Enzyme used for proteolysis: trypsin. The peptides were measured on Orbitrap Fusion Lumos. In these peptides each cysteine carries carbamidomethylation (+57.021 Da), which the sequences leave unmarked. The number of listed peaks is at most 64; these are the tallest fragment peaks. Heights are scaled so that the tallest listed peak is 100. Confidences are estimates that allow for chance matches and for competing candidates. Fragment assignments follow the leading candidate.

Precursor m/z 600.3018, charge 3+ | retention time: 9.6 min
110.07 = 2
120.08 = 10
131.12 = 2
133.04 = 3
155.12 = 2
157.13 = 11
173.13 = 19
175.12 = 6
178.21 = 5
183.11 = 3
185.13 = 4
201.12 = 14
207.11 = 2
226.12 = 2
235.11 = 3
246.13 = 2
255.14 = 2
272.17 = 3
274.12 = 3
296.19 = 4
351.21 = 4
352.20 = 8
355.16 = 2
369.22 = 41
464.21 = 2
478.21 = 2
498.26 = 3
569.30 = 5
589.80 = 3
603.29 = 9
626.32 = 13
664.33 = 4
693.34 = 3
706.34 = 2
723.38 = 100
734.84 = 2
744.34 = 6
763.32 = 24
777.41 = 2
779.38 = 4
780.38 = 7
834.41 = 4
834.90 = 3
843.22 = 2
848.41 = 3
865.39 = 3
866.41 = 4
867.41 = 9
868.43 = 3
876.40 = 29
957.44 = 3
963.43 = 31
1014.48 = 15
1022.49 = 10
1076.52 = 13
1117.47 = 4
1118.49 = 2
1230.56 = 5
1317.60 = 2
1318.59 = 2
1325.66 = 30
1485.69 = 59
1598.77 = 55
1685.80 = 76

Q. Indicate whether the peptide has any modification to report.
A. Modifications to report: none.

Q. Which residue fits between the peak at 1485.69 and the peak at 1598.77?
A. A difference of 113.08 is observed; it matches leucine or isoleucine (L/I), residue mass 113.08.

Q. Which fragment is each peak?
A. 175.12: y1 +R, 272.17: y2 +P, 369.22: y3 +P, 498.26: y4 +E, 569.30: y5 +A, 626.32: y6 +G, 723.38: y7 +P, 1022.49: y10 +PSD, 589.80: y11^2 +R, 1325.66: y12 +F, 1485.69: y13 +C, 1598.77: y14 +L, 1685.80: y15 +S, 201.12: b2 +LS, 777.41: b6, 1076.52: b9 +PSD, 255.14: y2-NH3, 351.21: y3-H2O, 352.20: y3-NH3, 734.84: y13-NH3^2, 834.41: y15-H2O^2, 834.90: y15-NH3^2, 183.11: b2-H2O, 296.19: b3-H2O, 173.13: a2, 226.12: internal PGA, 246.13: internal LC-CO, 274.12: internal LC, 355.16: internal PGAE, 464.21: internal CFR, 120.08: F immonium, 133.04: C(cam) immonium

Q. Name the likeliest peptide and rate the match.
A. LSLCFRPSDPGAEPPR - near certain

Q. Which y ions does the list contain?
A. y1, y2, y3, y4, y5, y6, y7, y10, y11, y12, y13, y14 and y15.

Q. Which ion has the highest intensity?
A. The ion y7 accounts for m/z 723.38: the last 7 residues (PGAEPPR), charge 1+.